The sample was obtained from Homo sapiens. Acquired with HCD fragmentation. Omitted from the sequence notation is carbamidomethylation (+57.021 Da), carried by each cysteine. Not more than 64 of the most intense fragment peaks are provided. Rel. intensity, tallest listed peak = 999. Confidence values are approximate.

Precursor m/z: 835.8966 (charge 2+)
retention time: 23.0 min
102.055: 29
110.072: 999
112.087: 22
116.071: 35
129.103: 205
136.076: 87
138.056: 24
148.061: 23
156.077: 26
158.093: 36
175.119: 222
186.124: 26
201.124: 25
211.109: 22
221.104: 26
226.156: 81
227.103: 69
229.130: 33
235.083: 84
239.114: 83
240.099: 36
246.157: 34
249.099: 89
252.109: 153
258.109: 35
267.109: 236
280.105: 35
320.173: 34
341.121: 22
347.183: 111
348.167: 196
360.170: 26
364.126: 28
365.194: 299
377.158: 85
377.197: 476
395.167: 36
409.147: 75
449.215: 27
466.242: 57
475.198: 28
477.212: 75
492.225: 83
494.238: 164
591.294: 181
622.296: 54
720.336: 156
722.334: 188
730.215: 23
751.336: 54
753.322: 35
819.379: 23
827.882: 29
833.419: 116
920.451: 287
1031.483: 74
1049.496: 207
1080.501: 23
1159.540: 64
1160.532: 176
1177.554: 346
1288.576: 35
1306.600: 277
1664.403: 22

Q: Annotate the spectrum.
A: y1 at 175.119; y2 at 246.157; y3 at 377.197; y4 at 492.225; y5 at 591.294; y6 at 720.336; y7 at 833.419; y8 at 920.451; y9 at 1049.496; y10 at 1177.554; y11 at 1306.600; y12++ at 722.334; b3 at 365.194; b4 at 494.238; b5 at 622.296; b6 at 751.336; b9 at 1080.501; y1-NH3 at 158.093; y2-NH3 at 229.130; y3-NH3 at 360.170; y4-NH3 at 475.198; y9-H2O at 1031.483; y10-H2O at 1159.540; y10-NH3 at 1160.532; y11-H2O at 1288.576; b2-NH3 at 211.109; b3-H2O at 347.183; b3-NH3 at 348.167; b4-NH3 at 477.212; a4 at 466.242; SL internal at 201.124; HE-CO internal at 239.114; EQ-H2O internal at 240.099; HE-H2O internal at 249.099; NH internal at 252.109; EQ internal at 258.109; HE internal at 267.109; HEQ-H2O internal at 377.158; HEQ internal at 395.167; imm E at 102.055; imm H at 110.072; imm R-NH3 at 112.087

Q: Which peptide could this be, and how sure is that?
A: LNHEQESLEVDMAR
Posterior probability: 0.99

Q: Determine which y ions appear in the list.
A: y1, y2, y3, y4, y5, y6, y7, y8, y9, y10, y11 and y12.